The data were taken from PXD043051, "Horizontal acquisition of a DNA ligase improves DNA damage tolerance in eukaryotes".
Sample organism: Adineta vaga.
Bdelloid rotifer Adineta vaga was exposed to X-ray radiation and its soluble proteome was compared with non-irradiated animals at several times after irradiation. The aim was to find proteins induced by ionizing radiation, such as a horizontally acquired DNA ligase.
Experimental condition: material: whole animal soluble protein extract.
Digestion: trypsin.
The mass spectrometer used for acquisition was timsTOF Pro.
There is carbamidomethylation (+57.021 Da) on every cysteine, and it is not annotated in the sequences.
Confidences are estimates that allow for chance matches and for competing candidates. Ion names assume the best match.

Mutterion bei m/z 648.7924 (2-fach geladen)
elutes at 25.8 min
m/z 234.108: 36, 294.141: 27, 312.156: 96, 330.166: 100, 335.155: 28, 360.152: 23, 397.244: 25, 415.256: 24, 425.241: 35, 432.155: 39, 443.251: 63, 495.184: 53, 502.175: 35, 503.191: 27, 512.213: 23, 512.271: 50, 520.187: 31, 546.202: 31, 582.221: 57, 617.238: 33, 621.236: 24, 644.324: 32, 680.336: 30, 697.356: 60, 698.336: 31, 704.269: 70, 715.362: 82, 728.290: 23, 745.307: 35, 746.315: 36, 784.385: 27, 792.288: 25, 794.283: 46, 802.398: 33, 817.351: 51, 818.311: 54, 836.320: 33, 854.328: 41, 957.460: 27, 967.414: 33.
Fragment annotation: 234.108 [y2], 335.155 [y3], 495.184 [y4], 582.221 [y5], 854.328 [y8], 967.414 [y9], 330.166 [b3], 443.251 [b4], 644.324 [b6], 715.362 [b7], 802.398 [b8], 836.320 [y8-H2O], 312.156 [b3-H2O], 425.241 [b4-H2O], 512.271 [b5-H2O], 697.356 [b7-H2O], 698.336 [b7-NH3], 784.385 [b8-H2O], 415.256 [a4], 360.152 [internal SNAS]
Call: ETVLSNASCTTN
Confidence: 99%
Mods: only the fixed ones; Elemental formula: C50H85N15O23S; Share of listed intensity explained: 58%; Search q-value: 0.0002; Observed mass: 1295.570 Da